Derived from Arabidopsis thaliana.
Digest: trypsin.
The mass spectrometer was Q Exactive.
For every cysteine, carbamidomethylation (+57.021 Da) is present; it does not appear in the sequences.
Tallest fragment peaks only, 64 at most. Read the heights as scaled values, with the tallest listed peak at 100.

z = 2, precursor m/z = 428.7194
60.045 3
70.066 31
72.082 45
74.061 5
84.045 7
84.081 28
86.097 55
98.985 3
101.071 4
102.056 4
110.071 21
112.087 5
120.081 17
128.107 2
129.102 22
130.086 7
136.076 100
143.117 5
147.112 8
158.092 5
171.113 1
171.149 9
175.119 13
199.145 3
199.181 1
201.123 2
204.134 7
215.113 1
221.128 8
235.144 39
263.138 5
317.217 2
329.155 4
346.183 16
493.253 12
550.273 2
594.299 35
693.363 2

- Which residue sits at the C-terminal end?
  R (arginine).

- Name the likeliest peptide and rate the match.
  {"YVTFGGGR": "confident, 99%"}

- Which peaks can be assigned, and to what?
  m/z 72.082: imm V
m/z 74.061: imm T
m/z 112.087: imm R-17
m/z 120.081: imm F
m/z 136.076: imm Y
m/z 158.092: y1-17
m/z 175.119: y1
m/z 201.123: VT internal
m/z 215.113: y2-17
m/z 235.144: a2
m/z 263.138: b2
m/z 329.155: y4-17
m/z 346.183: y4
m/z 493.253: y5
m/z 550.273: b5-18
m/z 594.299: y6
m/z 693.363: y7

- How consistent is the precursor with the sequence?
  The deviation from the calculated m/z of 428.7192 is +0.4 ppm.